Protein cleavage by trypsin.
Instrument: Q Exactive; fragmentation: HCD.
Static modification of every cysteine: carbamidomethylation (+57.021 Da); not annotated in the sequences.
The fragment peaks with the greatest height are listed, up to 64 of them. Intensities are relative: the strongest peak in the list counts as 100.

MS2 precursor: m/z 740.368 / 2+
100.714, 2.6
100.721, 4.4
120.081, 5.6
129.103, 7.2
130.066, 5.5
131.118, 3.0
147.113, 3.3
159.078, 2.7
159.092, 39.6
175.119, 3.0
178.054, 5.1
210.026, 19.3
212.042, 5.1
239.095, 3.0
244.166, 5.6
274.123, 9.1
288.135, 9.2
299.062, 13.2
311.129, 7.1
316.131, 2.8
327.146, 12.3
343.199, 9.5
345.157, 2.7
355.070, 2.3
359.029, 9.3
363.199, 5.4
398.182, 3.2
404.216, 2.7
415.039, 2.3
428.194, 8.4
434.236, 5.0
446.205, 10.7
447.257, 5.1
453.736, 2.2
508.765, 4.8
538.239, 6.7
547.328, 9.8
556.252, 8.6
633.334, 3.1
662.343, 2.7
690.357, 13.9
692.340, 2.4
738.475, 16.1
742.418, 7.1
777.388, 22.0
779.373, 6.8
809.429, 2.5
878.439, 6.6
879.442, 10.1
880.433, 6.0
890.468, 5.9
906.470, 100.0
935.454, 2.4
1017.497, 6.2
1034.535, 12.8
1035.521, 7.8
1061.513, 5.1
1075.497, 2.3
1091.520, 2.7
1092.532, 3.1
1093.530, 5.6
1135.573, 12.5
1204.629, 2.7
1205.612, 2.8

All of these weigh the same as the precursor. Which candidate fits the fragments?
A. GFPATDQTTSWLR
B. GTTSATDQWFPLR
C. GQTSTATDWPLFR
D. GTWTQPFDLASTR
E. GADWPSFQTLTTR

Selected: D, GTWTQPFDLASTR.

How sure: 0.99
Fragment assignments:
120.081  imm(F)
159.078  b2+
159.092  imm(W)
175.119  y1+
288.135  internal-TW
327.146  b3-H2O+
345.157  b3+
363.199  y3+
428.194  b4-H2O+
434.236  y4+
446.205  b4+
453.736  y8++
508.765  y9-H2O++
547.328  y5+
556.252  b5-H2O+
662.343  y6+
809.429  y7+
906.470  y8+
1017.497  y9-NH3+
1034.535  y9+
1135.573  y10+